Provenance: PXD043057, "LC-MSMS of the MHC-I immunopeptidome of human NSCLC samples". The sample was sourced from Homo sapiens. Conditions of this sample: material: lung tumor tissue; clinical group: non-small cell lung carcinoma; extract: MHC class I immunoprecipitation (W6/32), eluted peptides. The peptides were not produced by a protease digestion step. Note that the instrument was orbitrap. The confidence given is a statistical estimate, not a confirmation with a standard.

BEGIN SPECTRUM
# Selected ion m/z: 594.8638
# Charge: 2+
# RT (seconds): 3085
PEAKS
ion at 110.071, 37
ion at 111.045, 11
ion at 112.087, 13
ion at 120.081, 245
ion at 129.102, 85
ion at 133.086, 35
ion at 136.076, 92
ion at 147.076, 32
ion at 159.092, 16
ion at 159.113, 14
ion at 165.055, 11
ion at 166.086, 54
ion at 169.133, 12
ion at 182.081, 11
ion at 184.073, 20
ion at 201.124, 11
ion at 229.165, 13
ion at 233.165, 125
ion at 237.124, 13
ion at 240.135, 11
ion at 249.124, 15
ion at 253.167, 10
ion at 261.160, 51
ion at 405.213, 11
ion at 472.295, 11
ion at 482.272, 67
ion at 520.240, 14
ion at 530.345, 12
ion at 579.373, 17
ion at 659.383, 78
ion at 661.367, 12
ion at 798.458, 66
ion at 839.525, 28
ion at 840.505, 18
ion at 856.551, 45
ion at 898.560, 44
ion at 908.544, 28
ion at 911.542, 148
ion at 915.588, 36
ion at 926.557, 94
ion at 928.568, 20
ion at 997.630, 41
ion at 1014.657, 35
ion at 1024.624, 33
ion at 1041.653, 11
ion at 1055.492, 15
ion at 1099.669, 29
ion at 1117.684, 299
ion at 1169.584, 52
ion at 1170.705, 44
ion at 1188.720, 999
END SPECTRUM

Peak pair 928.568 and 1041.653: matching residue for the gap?
The step is 113.085; leucine or isoleucine (L/I) has residue mass 113.084 and matches it.

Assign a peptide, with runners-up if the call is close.
FIIRGLRSVGA, 0.99

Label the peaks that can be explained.
* 147.076 = y2
* 659.383 = y7
* 928.568 = y9
* 1041.653 = y10
* 261.160 = b2
* 530.345 = b4
* 856.551 = b7
* 472.295 = b8^2+
* 1099.669 = b10
* 798.458 = y8-NH3
* 911.542 = y9-NH3
* 839.525 = b7-NH3
* 926.557 = b8-NH3
* 233.165 = a2
* 1188.720 = p
* 112.087 = imm. R-NH3
* 120.081 = imm. F